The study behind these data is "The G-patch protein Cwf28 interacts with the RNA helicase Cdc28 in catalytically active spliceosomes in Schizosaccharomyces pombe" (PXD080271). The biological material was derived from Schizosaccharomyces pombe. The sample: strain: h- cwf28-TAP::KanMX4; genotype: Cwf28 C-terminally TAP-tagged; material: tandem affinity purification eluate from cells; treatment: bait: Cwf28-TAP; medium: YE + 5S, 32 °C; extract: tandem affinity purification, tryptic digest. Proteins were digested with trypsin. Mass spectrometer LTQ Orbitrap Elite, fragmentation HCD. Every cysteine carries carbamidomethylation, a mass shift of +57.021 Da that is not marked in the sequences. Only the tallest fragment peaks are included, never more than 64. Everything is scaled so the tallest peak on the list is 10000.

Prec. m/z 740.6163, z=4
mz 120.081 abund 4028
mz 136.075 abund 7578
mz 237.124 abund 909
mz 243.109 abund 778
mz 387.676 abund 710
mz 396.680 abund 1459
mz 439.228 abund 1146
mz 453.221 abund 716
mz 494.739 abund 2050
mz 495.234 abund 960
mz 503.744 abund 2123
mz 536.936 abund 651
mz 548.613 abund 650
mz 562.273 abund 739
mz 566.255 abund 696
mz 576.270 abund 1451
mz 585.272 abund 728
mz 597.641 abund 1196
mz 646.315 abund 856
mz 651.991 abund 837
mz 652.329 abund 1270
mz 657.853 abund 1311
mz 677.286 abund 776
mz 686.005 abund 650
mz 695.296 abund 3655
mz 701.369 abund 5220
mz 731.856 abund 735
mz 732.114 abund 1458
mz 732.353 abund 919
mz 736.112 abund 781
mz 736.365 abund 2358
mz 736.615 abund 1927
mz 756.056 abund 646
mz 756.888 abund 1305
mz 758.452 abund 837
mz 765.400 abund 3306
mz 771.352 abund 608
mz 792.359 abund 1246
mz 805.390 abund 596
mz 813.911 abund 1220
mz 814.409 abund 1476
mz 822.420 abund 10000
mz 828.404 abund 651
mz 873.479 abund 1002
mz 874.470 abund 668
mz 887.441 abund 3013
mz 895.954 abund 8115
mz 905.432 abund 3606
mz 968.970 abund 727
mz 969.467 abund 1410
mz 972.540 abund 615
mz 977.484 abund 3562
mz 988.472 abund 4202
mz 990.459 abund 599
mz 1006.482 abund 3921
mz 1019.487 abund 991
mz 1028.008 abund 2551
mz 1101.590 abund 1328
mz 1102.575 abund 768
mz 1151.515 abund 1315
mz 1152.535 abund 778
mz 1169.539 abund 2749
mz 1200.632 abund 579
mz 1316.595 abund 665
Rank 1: EDLHAEPLTYFNQSNVEVDNVELRK (99%)
Molecular formula: C129H199N35O45
Monoisotopic mass: 2958.4359 Da
Explained intensity: 84%
Cleavages seen: 14 of 24
From protein: Pre-mRNA-splicing factor sap145 (sap145, Q9UUI3)
Order not fixed by the main ion series: E1-A5, N15-V16, N20-K25
Fragment assignments:
- 120.081: F immonium
- 136.075: Y immonium
- 243.109: int. NQ
- 387.676: b7-H2O++
- 396.680: b7++
- 453.221: b8++
- 494.739: b9-H2O++
- 503.744: b9++
- 548.613: y14+++
- 566.255: b5
- 576.270: b10-H2O++
- 585.272: b10++
- 597.641: y15+++
- 651.991: y16+++
- 652.329: y16+++ isotope
- 657.853: y11++
- 677.286: b6-H2O
- 695.296: b6
- 701.369: y12++
- 736.112: precursor-H2O++++
- 736.365: precursor-NH3++++
- 736.615: precursor-NH3++++ isotope
- 756.888: y13-NH3++
- 758.452: y6
- 765.400: y13++
- 771.352: b13-NH3++
- 792.359: b7
- 813.911: y14-NH3++
- 814.409: y14-NH3++ isotope
- 822.420: y14++
- 873.479: y7
- 895.954: y15++
- 905.432: b8
- 968.970: y16-NH3++
- 969.467: y16-NH3++ isotope
- 972.540: y8
- 977.484: y16++
- 988.472: b9-H2O
- 1006.482: b9
- 1019.487: y17-NH3++
- 1028.008: y17++
- 1101.590: y9
- 1169.539: b10
- 1316.595: b11